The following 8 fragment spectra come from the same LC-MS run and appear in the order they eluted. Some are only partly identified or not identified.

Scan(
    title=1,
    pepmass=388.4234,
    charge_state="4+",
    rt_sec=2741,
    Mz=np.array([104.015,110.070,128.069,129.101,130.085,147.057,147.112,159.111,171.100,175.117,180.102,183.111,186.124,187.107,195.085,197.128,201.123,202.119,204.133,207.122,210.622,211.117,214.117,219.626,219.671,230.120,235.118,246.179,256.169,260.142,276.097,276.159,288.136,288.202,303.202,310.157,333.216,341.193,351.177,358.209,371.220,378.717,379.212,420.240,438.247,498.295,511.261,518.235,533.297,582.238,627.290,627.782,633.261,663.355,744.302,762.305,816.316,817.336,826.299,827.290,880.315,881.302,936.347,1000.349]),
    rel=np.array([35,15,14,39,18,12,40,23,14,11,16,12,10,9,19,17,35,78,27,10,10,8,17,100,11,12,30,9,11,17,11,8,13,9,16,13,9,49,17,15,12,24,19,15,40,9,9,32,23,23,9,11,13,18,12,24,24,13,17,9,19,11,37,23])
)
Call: IC[+71.0371]EDM[+15.9949]RYDPHGK
P(correct): 0.90
Neutral mass: 1549.664 Da
Matched peaks: 110.07 Imm-H | 129.10 y1-H2O | 130.09 y1-NH3 | 147.11 y1 | 171.10 y3++ | 186.12 y2-H2O | 187.11 y2-NH3 | 204.13 y2 | 211.12 y4-NH3++ | 219.63 y4++ | 260.14 a2 | 288.14 b2 | 341.19 y3 | 438.25 y4 | 817.34 b6-H2O

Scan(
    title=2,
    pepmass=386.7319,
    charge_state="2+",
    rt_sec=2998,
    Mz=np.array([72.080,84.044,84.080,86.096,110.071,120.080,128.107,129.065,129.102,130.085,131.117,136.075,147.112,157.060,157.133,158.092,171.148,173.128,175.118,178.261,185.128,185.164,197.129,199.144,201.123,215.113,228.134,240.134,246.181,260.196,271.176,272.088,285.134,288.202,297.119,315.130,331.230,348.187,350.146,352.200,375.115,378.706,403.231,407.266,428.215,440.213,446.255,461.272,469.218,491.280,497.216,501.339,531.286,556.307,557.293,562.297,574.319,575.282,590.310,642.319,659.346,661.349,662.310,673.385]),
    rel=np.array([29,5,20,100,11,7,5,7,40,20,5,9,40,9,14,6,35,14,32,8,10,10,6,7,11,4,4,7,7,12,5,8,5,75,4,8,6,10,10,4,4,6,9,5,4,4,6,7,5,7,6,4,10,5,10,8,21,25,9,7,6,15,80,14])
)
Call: VVQDALK
P(correct): 0.95
Mods: none
Theoretical neutral mass: 771.4491 Da
Precursor error: +0.2 ppm
Bond coverage: 6 of 6
Neutral mass: 771.449 Da
Matched peaks: 72.08 Imm-V | 84.04 Imm-Q-NH3 | 84.08 Imm-K-NH3 | 86.10 Imm-L/I | 129.10 y1-H2O | 130.09 y1-NH3 | 147.11 y1 | 171.15 a2 | 199.14 b2 | 260.20 y2 | 315.13 QDA internal | 331.23 y3 | 428.22 QDAL internal | 446.26 y4 | 556.31 y5-H2O | 557.29 y5-NH3 | 574.32 y5 | 673.39 y6

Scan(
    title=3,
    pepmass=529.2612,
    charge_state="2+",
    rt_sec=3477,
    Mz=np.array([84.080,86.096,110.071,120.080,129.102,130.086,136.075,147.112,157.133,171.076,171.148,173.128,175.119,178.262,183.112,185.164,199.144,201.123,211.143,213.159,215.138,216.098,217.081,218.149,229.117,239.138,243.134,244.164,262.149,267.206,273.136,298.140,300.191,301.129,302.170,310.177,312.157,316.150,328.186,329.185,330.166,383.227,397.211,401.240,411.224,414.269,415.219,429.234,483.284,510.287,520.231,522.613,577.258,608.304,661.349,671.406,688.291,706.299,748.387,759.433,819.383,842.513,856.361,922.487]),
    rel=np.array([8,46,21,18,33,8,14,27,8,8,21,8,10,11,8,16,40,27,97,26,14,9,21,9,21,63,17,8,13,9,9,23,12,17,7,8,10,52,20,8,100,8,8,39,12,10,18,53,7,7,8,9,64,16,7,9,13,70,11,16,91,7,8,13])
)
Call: none found
Neutral mass: 1056.508 Da

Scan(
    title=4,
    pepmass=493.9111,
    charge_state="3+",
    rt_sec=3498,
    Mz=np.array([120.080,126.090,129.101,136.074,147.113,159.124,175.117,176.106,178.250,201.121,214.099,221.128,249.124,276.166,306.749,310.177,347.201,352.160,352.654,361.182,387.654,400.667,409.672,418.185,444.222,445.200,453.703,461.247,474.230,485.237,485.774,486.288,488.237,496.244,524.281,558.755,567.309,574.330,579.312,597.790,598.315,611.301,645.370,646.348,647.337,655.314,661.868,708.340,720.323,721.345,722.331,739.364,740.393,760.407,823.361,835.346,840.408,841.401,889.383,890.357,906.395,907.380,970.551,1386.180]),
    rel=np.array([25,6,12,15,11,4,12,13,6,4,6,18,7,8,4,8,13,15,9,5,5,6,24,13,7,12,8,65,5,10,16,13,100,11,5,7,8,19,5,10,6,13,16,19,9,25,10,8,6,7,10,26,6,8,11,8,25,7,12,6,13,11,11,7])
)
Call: unassigned
Neutral mass: 1478.711 Da

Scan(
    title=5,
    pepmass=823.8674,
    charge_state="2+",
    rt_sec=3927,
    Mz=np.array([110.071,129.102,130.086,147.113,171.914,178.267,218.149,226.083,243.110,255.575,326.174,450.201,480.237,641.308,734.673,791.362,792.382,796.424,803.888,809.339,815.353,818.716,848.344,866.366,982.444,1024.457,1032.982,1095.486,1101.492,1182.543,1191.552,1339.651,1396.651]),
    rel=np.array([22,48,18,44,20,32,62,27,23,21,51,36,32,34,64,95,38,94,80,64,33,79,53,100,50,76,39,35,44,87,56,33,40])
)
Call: unidentified
Neutral mass: 1645.720 Da

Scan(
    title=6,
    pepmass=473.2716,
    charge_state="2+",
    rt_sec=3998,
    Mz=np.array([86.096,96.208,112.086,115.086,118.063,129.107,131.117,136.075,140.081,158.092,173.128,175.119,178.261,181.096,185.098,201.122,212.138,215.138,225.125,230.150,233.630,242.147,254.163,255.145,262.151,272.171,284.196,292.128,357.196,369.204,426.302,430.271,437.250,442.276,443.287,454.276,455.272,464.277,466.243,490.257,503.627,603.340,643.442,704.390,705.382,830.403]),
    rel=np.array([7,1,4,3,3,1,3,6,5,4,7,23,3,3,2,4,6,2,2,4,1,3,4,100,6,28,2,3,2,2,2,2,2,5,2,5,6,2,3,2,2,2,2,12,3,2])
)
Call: LQTIIDSR
P(correct): 0.80
Next best: anything else (0.20)
Neutral mass: 944.529 Da
Matched peaks: 86.10 Imm-L/I | 112.09 Imm-R-NH3 | 158.09 y1-NH3 | 175.12 y1 | 225.13 b2-NH3 | 242.15 b2 | 262.15 y2 | 490.26 y4 | 603.34 y5 | 704.39 y6

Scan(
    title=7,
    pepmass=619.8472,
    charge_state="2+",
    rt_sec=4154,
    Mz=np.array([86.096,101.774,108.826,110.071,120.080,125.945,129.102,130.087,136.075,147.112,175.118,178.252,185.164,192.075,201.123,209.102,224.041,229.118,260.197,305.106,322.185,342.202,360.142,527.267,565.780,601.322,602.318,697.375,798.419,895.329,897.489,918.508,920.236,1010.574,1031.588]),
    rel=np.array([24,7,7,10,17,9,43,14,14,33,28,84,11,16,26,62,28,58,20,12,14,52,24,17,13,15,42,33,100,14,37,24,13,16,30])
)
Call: DILVTGISHQR
P(correct): 0.95
Mods: none
Theoretical neutral mass: 1237.6779 Da
Precursor error: +1.6 ppm
Bond coverage: 6 of 10
Neutral mass: 1237.680 Da
Matched peaks: 86.10 Imm-L/I | 110.07 Imm-H | 175.12 y1 | 201.12 a2 | 229.12 b2 | 342.20 b3 | 527.27 y4 | 697.38 y6 | 798.42 y7 | 897.49 y8 | 918.51 b9-H2O | 1010.57 y9

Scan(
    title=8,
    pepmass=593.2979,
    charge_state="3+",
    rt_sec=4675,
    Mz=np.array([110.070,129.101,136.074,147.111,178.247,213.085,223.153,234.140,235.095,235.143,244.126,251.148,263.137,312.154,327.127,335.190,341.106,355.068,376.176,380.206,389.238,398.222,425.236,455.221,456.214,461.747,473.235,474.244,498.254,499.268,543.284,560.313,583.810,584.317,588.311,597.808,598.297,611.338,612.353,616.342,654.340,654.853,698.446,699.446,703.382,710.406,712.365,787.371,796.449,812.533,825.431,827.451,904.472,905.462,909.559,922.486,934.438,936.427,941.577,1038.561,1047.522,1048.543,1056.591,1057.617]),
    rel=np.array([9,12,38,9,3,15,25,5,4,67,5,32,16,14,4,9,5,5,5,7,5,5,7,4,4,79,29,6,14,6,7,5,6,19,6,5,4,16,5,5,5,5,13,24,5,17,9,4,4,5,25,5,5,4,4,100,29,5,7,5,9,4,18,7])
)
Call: not identified
Neutral mass: 1776.872 Da
Seems to contain ions of: HLFWQPNDK, charge 2, m/z 592.80; its peaks: 251.15 b2 | 398.22 b3 | 473.24 y4 | 787.37 y6 | 934.44 y7 | 1047.52 y8

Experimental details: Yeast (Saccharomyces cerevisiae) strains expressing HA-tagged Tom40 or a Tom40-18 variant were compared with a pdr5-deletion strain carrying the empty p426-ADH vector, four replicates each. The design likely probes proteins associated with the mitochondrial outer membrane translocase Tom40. Sample details: organism: Saccharomyces cerevisiae. Digestion of the proteins employed trypsin. MS/MS fragmentation: HCD.